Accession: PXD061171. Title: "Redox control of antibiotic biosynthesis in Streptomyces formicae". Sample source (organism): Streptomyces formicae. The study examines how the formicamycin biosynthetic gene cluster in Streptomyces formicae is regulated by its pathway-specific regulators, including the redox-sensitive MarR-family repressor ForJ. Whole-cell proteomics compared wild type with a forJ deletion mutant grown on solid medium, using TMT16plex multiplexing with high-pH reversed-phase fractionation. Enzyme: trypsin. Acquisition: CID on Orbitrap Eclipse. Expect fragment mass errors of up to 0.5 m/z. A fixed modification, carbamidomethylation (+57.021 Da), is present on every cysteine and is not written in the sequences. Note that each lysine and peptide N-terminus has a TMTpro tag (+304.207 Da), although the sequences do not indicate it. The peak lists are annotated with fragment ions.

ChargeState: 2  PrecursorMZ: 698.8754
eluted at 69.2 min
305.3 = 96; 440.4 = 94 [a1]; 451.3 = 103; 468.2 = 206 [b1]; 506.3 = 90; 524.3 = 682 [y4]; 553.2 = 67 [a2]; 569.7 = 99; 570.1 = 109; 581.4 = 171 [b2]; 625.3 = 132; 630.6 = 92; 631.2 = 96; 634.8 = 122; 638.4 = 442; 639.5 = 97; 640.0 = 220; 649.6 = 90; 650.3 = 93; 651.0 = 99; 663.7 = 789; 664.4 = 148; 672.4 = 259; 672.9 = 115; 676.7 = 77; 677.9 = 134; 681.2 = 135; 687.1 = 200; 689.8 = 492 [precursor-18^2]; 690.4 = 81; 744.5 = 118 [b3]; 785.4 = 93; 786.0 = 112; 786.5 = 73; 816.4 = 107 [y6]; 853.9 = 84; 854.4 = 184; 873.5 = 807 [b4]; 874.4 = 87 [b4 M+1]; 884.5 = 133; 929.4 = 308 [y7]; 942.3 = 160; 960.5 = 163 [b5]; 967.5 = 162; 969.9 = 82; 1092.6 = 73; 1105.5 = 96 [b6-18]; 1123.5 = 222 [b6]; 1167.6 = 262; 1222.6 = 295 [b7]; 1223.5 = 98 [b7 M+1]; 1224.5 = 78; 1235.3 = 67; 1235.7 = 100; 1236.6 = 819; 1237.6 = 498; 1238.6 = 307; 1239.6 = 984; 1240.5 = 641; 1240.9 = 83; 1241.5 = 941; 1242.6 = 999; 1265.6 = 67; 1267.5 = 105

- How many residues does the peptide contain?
  The peptide is 8 residues long.

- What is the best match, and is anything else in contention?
  1) YLYESYVR 99%

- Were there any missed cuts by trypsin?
  There are none.

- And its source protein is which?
  Two-component system response regulator (KY5_0976c, A0A291Q3F0), residues 121 to 128.

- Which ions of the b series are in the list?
  b1, b2, b3, b4, b5, b6 and b7.

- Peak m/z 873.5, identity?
  m/z 873.5 corresponds to b4, i.e. the first 4 residues (YLYE), charge 1+.